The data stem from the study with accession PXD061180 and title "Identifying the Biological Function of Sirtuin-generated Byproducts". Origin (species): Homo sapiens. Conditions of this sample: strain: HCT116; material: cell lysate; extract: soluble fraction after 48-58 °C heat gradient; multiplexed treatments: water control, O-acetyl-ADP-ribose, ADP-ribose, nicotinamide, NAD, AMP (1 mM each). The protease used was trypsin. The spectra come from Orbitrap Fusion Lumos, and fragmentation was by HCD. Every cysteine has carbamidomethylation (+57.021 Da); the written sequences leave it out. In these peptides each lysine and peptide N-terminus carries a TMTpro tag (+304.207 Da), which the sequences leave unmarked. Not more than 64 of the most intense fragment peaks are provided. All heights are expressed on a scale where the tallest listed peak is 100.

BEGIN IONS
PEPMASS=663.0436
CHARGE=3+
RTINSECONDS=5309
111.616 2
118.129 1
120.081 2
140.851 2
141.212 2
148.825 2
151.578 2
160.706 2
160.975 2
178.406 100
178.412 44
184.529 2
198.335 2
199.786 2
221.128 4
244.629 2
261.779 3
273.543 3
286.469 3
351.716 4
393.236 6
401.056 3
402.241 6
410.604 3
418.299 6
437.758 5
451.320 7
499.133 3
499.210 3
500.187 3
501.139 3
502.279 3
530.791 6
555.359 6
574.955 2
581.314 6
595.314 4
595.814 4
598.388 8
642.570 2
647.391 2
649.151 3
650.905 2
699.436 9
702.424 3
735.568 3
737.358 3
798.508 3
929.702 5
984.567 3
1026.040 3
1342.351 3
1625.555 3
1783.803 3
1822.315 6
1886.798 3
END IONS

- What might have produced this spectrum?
  1) IHFTAEGEVTFK | near certain

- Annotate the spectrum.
  120.081	immonium F
351.716	b(3) 2+
393.236	b(4)-H2O 2+
402.241	b(4) 2+
418.299	b(1)
437.758	b(5) 2+
451.320	y(1)
502.279	b(6) 2+
530.791	b(7) 2+
555.359	b(2)
595.314	b(8) 2+
595.814	b(8) 2+ 13C
598.388	y(2)
699.436	y(3)
702.424	b(3)
798.508	y(4)
984.567	y(6)

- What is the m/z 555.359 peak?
  Assignment for m/z 555.359: b(2), i.e. the first 2 residues (IH), charge 1+.

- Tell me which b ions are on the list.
  b1, b2, b3, b4, b5, b6, b7 and b8.

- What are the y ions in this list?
  y1, y2, y3, y4 and y6.